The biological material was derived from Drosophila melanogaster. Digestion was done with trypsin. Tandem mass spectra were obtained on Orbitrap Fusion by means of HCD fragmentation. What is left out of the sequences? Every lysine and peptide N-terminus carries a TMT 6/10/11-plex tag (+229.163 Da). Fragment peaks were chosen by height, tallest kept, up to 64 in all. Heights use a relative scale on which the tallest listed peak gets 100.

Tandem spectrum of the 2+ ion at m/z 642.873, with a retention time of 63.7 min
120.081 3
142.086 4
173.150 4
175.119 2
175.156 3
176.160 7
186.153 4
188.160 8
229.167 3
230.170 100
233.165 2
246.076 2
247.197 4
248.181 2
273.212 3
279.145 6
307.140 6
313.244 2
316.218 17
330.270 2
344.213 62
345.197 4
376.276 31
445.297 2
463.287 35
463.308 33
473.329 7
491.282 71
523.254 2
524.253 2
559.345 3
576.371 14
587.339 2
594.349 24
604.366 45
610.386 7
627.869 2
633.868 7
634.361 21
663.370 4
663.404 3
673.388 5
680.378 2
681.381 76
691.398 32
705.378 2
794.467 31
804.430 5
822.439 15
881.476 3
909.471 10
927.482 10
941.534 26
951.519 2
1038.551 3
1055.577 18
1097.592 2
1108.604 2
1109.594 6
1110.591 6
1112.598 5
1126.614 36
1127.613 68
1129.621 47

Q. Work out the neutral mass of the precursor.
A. 1283.731 Da, the result of (m/z minus 1.00728) times 2.

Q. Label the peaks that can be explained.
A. y1 +K at 376.276, y2 +S at 463.308, y3 +M at 594.349, y4 +S at 681.381, y5 +I at 794.467, y6 +F at 941.534, b1 +N at 344.213, b2 +F at 491.282, b3 +I at 604.366, b4 +S at 691.398, b5 +M at 822.439, b6 +S at 909.471, y2-H2O at 445.297, y4-H2O at 663.370, b3-NH3 at 587.339, b4-H2O at 673.388, b5-H2O at 804.430, a1 at 316.218, a2 at 463.287, a3 at 576.371, a4 at 663.404, a6 at 881.476, parent-H2O 2+ at 633.868, parent-NH3 2+ at 634.361, imm(F) at 120.081, whole tag at 230.170

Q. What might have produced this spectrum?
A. NFISMSK 0.99

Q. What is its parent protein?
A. Solute carrier family 12 member 9 (Dmel\CG10413, Q9VJ75), residues 731 to 737.

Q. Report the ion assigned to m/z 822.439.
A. m/z 822.439, ion b5, the first 5 residues (NFISM), charge 1+.

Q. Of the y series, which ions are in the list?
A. y1, y2, y3, y4, y5 and y6.